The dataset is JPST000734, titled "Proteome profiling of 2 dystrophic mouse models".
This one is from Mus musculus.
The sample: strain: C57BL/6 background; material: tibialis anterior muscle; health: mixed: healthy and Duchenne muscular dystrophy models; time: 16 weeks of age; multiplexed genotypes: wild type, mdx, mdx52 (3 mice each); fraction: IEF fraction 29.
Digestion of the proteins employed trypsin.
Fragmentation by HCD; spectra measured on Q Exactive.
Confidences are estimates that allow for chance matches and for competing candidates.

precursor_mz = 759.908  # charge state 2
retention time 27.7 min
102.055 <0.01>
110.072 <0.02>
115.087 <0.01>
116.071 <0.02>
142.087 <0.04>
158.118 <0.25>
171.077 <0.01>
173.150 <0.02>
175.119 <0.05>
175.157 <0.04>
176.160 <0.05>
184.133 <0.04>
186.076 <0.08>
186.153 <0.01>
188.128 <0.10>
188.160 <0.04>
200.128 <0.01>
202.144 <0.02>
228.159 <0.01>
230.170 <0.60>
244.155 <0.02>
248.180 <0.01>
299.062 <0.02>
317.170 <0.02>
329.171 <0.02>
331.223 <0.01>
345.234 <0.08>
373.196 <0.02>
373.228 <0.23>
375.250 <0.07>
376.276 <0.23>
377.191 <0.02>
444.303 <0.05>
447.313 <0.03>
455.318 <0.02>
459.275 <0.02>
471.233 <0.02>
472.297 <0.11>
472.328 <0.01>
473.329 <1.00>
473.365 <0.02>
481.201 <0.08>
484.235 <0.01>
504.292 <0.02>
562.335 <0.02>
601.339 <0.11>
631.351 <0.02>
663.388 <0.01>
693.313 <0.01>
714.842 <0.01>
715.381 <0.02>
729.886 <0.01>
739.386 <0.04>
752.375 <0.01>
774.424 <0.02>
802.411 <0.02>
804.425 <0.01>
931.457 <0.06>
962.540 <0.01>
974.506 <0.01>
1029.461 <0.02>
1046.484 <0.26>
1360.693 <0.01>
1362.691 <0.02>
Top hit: [TMT6plex]-E[Methyl]VENSEDPK[TMT6plex] [90%]
Chemical formula: C59[13C]8H109N13[15N]2O24; Backbone bonds with an ion: 8 of 8; Organism: Mus musculus; Measured neutral mass: 1517.801 Da; Stretches of unproven order: none
Peak identities: [(376.28, "y1"), (473.33, "y2"), (804.43, "y5"), (373.23, "b1"), (472.30, "b2"), (601.34, "b3"), (715.38, "b4"), (802.41, "b5"), (931.46, "b6"), (1046.48, "b7"), (455.32, "y2-H2O"), (1029.46, "b7-NH3"), (345.23, "a1"), (444.30, "a2"), (774.42, "a5"), (102.06, "imm. E"), (230.17, "cleaved tag")]